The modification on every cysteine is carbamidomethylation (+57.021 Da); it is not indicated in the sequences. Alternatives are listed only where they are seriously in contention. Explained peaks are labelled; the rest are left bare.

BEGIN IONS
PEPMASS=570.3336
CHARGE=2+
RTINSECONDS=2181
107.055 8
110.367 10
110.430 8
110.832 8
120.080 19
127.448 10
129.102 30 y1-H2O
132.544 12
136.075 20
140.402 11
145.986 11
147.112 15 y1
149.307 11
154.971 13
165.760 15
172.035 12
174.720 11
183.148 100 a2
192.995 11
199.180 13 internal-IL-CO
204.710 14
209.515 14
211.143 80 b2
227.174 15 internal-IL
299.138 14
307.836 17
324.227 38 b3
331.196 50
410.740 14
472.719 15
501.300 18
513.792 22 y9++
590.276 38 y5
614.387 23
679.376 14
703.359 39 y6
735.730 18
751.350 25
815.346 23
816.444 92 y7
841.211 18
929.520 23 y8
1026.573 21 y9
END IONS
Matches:
1) IPILLVDNDK, secure, 99%
Modified residues: none
Monoisotopic mass: 1138.6598 Da
Precursor mass error: -6.2 ppm
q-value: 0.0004
Protein match: ABC-2 type transporter, permease component (Fjoh_1095, A5FKY9)
Position in protein: 53-62
Residues whose order the peaks leave open: V6-D9

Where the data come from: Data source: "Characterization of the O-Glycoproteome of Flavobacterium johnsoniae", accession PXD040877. Origin (species): Flavobacterium johnsoniae UW101. The sample: strain: UW101; material: soluble fraction; extract: SDS-PAGE gel bands, trypsin digest. Proteins were subjected to digestion with trypsin. Instrument for these spectra: Orbitrap Fusion Lumos.